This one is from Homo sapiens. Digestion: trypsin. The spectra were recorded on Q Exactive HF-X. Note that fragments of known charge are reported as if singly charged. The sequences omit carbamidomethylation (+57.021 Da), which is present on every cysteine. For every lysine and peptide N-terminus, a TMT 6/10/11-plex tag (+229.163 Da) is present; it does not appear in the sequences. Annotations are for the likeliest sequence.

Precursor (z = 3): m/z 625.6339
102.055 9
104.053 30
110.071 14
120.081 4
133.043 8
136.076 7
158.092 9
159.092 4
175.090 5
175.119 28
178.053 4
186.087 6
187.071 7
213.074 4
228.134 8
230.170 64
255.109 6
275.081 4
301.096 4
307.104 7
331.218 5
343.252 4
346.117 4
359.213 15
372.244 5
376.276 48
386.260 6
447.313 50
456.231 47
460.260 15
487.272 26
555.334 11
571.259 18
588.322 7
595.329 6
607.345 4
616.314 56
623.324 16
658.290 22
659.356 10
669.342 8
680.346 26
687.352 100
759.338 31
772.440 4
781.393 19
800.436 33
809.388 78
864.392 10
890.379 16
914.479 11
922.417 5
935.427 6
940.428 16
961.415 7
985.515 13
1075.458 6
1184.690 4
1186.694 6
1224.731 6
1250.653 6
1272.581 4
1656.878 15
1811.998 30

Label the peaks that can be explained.
imm. E = 102.055; imm. M = 104.053; imm. H = 110.071; y1-NH3 = 158.092; y1 = 175.119; internal-NA = 186.087; internal-AD = 187.071; internal-LN = 228.134; intact tag = 230.170; b2 = 372.244; y4 = 456.231; b3 = 487.272; y5 = 571.259; a4 = 588.322; b4 = 616.314; y6 = 658.290; a5 = 659.356; b5-H2O = 669.342; b5 = 687.352; y7 = 759.338; a6 = 772.440; b6 = 800.436; y8 = 890.379; b7 = 914.479; y9 = 961.415; b8 = 985.515; y10 = 1075.458

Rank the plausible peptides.
1. AADEALNAMTSN[+0.9840]GSHR: near certain

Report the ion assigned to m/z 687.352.
For m/z 687.352, the assignment is b5: the first 5 residues (AADEA), charge 1+.

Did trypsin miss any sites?
No site was missed.

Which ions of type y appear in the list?
y1, y4, y5, y6, y7, y8, y9 and y10.

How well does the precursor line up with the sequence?
Theory gives m/z 625.6337; the error is then +0.4 ppm.